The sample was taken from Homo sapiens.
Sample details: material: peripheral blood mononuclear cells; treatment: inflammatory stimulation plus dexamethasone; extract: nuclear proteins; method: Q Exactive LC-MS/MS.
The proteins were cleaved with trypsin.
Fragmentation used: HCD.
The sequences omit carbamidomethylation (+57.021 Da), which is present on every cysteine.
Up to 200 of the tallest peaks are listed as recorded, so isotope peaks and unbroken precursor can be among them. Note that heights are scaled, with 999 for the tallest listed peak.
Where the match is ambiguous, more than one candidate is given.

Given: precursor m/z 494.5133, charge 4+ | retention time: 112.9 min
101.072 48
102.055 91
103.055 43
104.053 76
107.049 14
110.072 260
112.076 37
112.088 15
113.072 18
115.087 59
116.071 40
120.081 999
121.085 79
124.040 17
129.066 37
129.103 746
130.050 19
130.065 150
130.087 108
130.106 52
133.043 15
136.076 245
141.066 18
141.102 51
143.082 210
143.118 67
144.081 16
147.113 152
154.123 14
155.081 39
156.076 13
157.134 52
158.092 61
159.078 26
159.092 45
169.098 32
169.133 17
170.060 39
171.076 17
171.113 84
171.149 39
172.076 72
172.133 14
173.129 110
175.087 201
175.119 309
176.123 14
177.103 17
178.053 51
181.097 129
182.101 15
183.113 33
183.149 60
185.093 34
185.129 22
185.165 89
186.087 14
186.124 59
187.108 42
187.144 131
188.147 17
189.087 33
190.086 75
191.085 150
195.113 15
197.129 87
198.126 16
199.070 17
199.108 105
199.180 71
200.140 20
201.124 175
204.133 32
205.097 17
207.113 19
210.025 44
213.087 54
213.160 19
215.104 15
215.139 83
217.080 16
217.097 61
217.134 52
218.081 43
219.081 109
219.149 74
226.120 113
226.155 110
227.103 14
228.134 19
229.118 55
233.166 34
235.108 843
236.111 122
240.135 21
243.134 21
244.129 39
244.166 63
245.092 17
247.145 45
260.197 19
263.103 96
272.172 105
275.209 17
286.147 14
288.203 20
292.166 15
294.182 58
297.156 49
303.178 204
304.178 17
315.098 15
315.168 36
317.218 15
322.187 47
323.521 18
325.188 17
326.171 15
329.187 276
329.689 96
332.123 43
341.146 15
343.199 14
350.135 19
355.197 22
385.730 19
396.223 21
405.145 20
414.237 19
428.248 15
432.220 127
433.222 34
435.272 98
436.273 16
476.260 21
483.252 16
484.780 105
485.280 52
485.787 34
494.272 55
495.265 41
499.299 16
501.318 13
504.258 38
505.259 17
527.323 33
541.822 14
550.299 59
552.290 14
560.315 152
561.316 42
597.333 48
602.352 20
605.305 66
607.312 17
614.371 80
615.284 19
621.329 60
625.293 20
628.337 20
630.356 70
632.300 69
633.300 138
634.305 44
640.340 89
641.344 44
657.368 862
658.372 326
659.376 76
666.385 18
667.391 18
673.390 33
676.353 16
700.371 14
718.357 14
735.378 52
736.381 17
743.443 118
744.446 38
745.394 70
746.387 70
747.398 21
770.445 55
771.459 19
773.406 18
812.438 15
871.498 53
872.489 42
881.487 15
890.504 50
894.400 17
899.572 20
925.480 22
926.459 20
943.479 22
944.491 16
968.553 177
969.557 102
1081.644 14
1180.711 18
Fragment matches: 175.12 y_1, 303.18 y_2, 432.22 y_3, 560.32 y_4, 657.37 y_5, 329.19 y_5^2+, 770.45 y_6, 385.73 y_6^2+, 871.50 y_7, 968.55 y_8, 484.78 y_8^2+, 323.52 y_8^3+, 1081.64 y_9, 1180.71 y_10, 263.10 b_2, 350.14 b_3, 894.40 b_8, 158.09 y_1-17, 640.34 y_5-17, 245.09 b_2-18, 332.12 b_3-18, 235.11 a_2, 315.17 int. ADK, 343.20 int. DKV, 355.20 int. PKE, 405.15 int. SMAD, 414.24 int. ADKV, 666.39 int. PTIPKE, 101.07 Q immonium, 102.06 E immonium, 104.05 M immonium, 112.09 R-17 immonium, 120.08 F immonium, 121.09 F immonium iso1, 176.12 y_1 iso1, 236.11 a_2 iso1, 304.18 y_2 iso1, 329.69 y_5^2+ iso1, 433.22 y_3 iso1, 485.28 y_8^2+ iso1, 485.79 y_8^2+ iso2, 561.32 y_4 iso1, 641.34 y_5-17 iso1, 658.37 y_5 iso1, 659.38 y_5 iso2, 969.56 y_8 iso1
Proposed sequence: DFSMADKVLPTIPKEQR (prob. 99%)
Calculated mass: 1974.0244 Da
Organism: Homo sapiens
Measured neutral mass: 1974.024 Da
Order not shown by the fragments: D1-F2, M4-K7